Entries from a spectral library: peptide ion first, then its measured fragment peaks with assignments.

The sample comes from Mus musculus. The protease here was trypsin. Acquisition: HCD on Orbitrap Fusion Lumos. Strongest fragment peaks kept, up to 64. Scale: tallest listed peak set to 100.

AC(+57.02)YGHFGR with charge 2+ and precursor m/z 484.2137
	mass=120.080, height=4 (F immonium)
	mass=129.101, height=11
	mass=133.042, height=8 (C(cam) immonium)
	mass=136.075, height=26 (Y immonium)
	mass=143.117, height=10
	mass=147.112, height=4
	mass=167.091, height=17 (internal GH-CO)
	mass=171.112, height=10
	mass=173.127, height=8
	mass=175.118, height=11 (y1)
	mass=183.076, height=7
	mass=195.086, height=10 (internal GH)
	mass=197.128, height=8
	mass=199.180, height=9
	mass=201.085, height=4
	mass=201.124, height=5
	mass=204.079, height=17 (a2)
	mass=212.102, height=7
	mass=213.086, height=4
	mass=215.047, height=17
	mass=215.138, height=8
	mass=224.139, height=4
	mass=227.175, height=7
	mass=232.074, height=33 (b2)
	mass=232.139, height=13 (y2)
	mass=242.149, height=38
	mass=243.133, height=28
	mass=258.107, height=23
	mass=258.637, height=15 (y4(2+))
	mass=283.204, height=5
	mass=284.197, height=6
	mass=285.135, height=5 (internal HF)
	mass=287.148, height=10 (y5(2+))
	mass=296.106, height=17
	mass=300.154, height=8
	mass=311.196, height=8
	mass=314.172, height=9
	mass=325.186, height=12
	mass=326.171, height=13
	mass=327.240, height=8
	mass=342.156, height=4 (internal GHF)
	mass=343.198, height=20
	mass=353.185, height=5
	mass=355.152, height=5
	mass=358.152, height=13 (internal YGH)
	mass=368.680, height=12 (y6(2+))
	mass=371.196, height=18
	mass=379.209, height=30 (y3)
	mass=439.250, height=6
	mass=439.692, height=5
	mass=440.183, height=15 (y7-NH3(2+))
	mass=448.696, height=19 (y7(2+))
	mass=456.182, height=4
	mass=456.285, height=7
	mass=477.234, height=4
	mass=497.282, height=8
	mass=505.228, height=4
	mass=516.268, height=20 (y4)
	mass=556.267, height=5 (y5-NH3)
	mass=561.228, height=4
	mass=573.291, height=81 (y5)
	mass=719.329, height=6 (y6-NH3)
	mass=736.355, height=100 (y6)
	mass=896.382, height=10 (y7)
Match confidence: secure, 99%

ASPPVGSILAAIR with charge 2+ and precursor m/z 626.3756
	mass=120.079, height=4
	mass=127.085, height=3
	mass=129.100, height=2
	mass=136.074, height=2
	mass=147.111, height=2
	mass=169.132, height=3
	mass=175.088, height=3
	mass=175.119, height=2 (y1)
	mass=183.147, height=5
	mass=187.142, height=2
	mass=197.126, height=2 (internal PV)
	mass=200.138, height=2
	mass=203.067, height=3
	mass=211.142, height=2
	mass=215.137, height=2
	mass=228.132, height=2 (a3)
	mass=248.159, height=3
	mass=270.180, height=3
	mass=294.179, height=3 (internal PPV)
	mass=298.139, height=4
	mass=318.110, height=3
	mass=359.192, height=2
	mass=365.217, height=2
	mass=377.201, height=3
	mass=399.187, height=5
	mass=417.198, height=2
	mass=418.230, height=3
	mass=461.261, height=2
	mass=476.270, height=3
	mass=494.263, height=2
	mass=498.814, height=13 (y10(2+))
	mass=501.783, height=2
	mass=522.272, height=2
	mass=538.323, height=2
	mass=543.361, height=3 (y5)
	mass=547.341, height=100 (y11(2+))
	mass=565.296, height=2
	mass=600.300, height=2
	mass=621.332, height=3
	mass=623.340, height=8
	mass=649.328, height=2
	mass=656.445, height=2 (y6)
	mass=672.440, height=3
	mass=722.409, height=10
	mass=735.402, height=3
	mass=743.474, height=2 (y7)
	mass=746.375, height=2
	mass=763.367, height=6
	mass=787.468, height=7
	mass=792.426, height=14
	mass=800.501, height=14 (y8)
	mass=835.472, height=18
	mass=860.419, height=2
	mass=876.458, height=9
	mass=899.569, height=7 (y9)
	mass=905.510, height=4
	mass=934.536, height=4
	mass=936.543, height=10
	mass=982.528, height=4
	mass=996.623, height=23 (y10)
	mass=1002.562, height=5
	mass=1049.576, height=7
	mass=1093.674, height=3 (y11)
	mass=1152.624, height=2
Match confidence: secure, 99%

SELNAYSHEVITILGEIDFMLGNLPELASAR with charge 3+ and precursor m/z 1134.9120
	mass=120.080, height=19 (F immonium)
	mass=136.076, height=9 (Y immonium)
	mass=171.114, height=6 (internal LG)
	mass=175.120, height=12 (y1)
	mass=187.144, height=8 (internal IT-CO)
	mass=199.178, height=5
	mass=201.126, height=6
	mass=215.137, height=13 (internal IT)
	mass=228.136, height=7 (internal LN)
	mass=229.120, height=5 (internal EV)
	mass=261.157, height=6
	mass=262.120, height=6
	mass=300.152, height=9
	mass=333.190, height=14 (y3)
	mass=404.225, height=12 (y4)
	mass=411.233, height=5
	mass=415.181, height=11 (internal GEID)
	mass=499.259, height=5
	mass=517.312, height=10 (y5)
	mass=528.258, height=13
	mass=529.284, height=6
	mass=562.260, height=5
	mass=608.291, height=6
	mass=636.289, height=6
	mass=663.820, height=24 (b12-H2O(2+))
	mass=664.847, height=6
	mass=672.831, height=13 (b12(2+))
	mass=679.301, height=10
	mass=720.348, height=15 (b13-H2O(2+))
	mass=742.385, height=9
	mass=743.405, height=92 (y7)
	mass=794.319, height=8
	mass=806.421, height=7
	mass=821.383, height=6
	mass=856.485, height=18 (y8)
	mass=893.430, height=9
	mass=970.524, height=26 (y9)
	mass=971.504, height=10
	mass=1010.512, height=10 (y10-NH3)
	mass=1027.548, height=100 (y10)
	mass=1031.444, height=16 (b9)
	mass=1095.521, height=9
	mass=1130.512, height=30 (b10)
	mass=1140.631, height=45 (y11)
	mass=1141.619, height=22
	mass=1151.508, height=10
	mass=1241.634, height=8
	mass=1243.593, height=34 (b11)
	mass=1271.670, height=21 (y12)
	mass=1326.630, height=23 (b12-H2O)
	mass=1344.657, height=16 (b12)
	mass=1345.611, height=12
	mass=1410.583, height=10
	mass=1418.746, height=14 (y13)
	mass=1439.682, height=20
	mass=1457.707, height=16 (b13)
	mass=1497.607, height=19
	mass=1533.774, height=28 (y14)
	mass=1570.781, height=16 (b14)
	mass=1660.672, height=12
	mass=1756.915, height=10
	mass=1757.883, height=9 (y16-H2O)
	mass=1761.711, height=22
	mass=1832.892, height=10 (y17)
Match confidence: secure, 99%

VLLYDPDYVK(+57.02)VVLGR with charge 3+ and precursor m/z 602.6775
	mass=120.080, height=11
	mass=129.101, height=6
	mass=136.075, height=34 (Y immonium)
	mass=157.133, height=12
	mass=175.118, height=8 (y1)
	mass=183.149, height=15
	mass=185.128, height=17
	mass=185.164, height=100 (a2)
	mass=186.125, height=5
	mass=199.180, height=17 (internal LL-CO)
	mass=211.145, height=8
	mass=213.086, height=15 (internal DP)
	mass=213.159, height=79 (b2)
	mass=227.175, height=12 (internal LL)
	mass=232.140, height=13 (y2)
	mass=242.150, height=7
	mass=249.160, height=26 (internal LY-CO)
	mass=251.101, height=5 (internal YD-CO)
	mass=277.154, height=9 (internal LY)
	mass=279.097, height=9 (internal YD)
	mass=291.166, height=5
	mass=326.244, height=9 (b3)
	mass=327.241, height=6
	mass=328.115, height=11 (internal DPD)
	mass=345.224, height=14 (y3)
	mass=355.235, height=10
	mass=376.154, height=18 (internal YDP)
	mass=392.183, height=16 (internal LYD)
	mass=429.243, height=11
	mass=444.294, height=23 (y4)
	mass=447.227, height=6
	mass=475.218, height=8 (internal PDYV)
	mass=491.179, height=8 (internal YDPD)
	mass=495.810, height=26 (y8(2+))
	mass=496.304, height=8
	mass=543.363, height=32 (y5)
	mass=553.324, height=15 (y9(2+))
	mass=564.326, height=48
	mass=579.338, height=8
	mass=592.845, height=7 (y10-H2O(2+))
	mass=621.358, height=5
	mass=659.363, height=65 (y11(2+))
	mass=669.394, height=15
	mass=669.897, height=19
	mass=700.426, height=7
	mass=728.479, height=56 (y6)
	mass=740.895, height=43 (y12(2+))
	mass=759.409, height=7
	mass=771.395, height=6
	mass=788.447, height=5
	mass=797.438, height=31 (y13(2+))
	mass=827.546, height=36 (y7)
	mass=829.474, height=10
	mass=901.531, height=5
	mass=928.539, height=6
	mass=990.608, height=27 (y8)
	mass=1105.630, height=19 (y9)
	mass=1127.642, height=29
	mass=1197.563, height=7
	mass=1198.562, height=7
	mass=1202.688, height=68 (y10)
	mass=1317.712, height=28 (y11)
	mass=1337.777, height=9
	mass=1480.776, height=5 (y12)
Match confidence: probable, 90%